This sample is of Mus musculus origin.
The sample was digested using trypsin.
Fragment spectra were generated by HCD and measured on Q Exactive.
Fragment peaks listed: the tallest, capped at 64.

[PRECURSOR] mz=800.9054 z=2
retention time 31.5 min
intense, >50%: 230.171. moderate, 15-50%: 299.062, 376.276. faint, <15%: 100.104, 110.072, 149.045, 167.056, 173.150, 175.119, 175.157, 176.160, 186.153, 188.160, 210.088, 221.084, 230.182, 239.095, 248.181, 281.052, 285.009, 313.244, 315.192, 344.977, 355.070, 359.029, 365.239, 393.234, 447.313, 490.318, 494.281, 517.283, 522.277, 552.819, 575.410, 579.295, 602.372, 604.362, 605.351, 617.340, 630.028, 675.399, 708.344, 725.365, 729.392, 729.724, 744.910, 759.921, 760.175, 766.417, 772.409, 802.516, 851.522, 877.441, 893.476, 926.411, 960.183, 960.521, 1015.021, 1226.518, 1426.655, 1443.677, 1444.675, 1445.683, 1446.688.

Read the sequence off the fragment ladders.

The neutral mass calculated from the precursor m/z 800.9054 and charge 2+ is 1599.796 Da.

y series, read from the C-terminus, starting from water plus a proton (19.018):
y1 376.276: +357.258 = K(+229.16)
y2 490.318: +114.042 = N
y3 604.362: +114.044 = N
y4 675.399: +71.037 = A
y? 893.476: +218.077 = a gap that may be A + M(+15.99), or M + S (this step gives no order)
End of the y ladder to MH+: 707.33 = a stretch that the mass alone does not identify

b ladder from the N-terminus, baseline proton = 1.007:
b1 393.234: +392.227 = Y with the terminal +229.16
b2 522.277: +129.043 = E
b3 579.295: +57.018 = G
b4 708.344: +129.049 = E
b? 926.411: +218.067 = a gap that may be A + M(+15.99), or M + S (this step gives no order)

Putting the steps together: (+229.16)-YEGE[gap 218.067]ANNK(+229.16). This is not a full sequence.

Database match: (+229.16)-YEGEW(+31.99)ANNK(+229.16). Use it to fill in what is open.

218.067 Da is W(+31.99), whose residues add up to 218.069.
Its calculated mass is 1599.793 Da, and the precursor gives 1599.796.

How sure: 0.90
Matched peaks: 230.171 intact tag, 376.276 y1, 393.234 b1, 365.239 a1, 522.277 b2, 494.281 a2, 490.318 y2, 708.344 b4, 926.411 b5, 604.362 y3, 675.399 y4, 893.476 y5, 579.295 b3